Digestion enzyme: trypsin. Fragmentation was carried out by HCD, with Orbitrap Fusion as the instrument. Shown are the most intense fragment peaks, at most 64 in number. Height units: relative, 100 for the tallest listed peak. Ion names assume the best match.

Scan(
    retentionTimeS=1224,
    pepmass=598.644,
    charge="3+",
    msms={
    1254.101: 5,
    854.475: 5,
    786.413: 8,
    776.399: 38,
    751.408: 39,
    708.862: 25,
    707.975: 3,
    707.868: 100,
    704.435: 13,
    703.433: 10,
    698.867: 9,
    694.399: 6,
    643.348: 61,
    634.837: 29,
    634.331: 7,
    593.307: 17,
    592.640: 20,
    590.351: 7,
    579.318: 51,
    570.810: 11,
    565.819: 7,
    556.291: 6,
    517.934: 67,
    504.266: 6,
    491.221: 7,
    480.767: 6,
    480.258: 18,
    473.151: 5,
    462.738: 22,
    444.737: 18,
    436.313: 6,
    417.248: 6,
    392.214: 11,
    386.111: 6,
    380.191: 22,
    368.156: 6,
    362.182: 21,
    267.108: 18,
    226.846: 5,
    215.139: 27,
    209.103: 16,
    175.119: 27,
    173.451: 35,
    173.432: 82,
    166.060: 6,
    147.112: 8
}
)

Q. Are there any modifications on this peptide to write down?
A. No, none to report.

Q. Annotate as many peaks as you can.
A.
175.119: y1+ +R
417.248: y3+ +LE
579.318: y10++
643.348: y11++ +Q
707.868: y12++ +E
776.399: y13++ +H
517.934: y13+++
380.191: b3+ +EIH
786.413: y6-NH3+
570.810: y10-NH3++
634.837: y11-NH3++
698.867: y12-H2O++
362.182: b3-H2O+
491.221: b4-H2O+
215.139: a2+
592.640: precursor-H2O+++
267.108: int HE

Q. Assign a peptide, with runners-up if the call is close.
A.
  EIHEQPTGVRETLER, 99%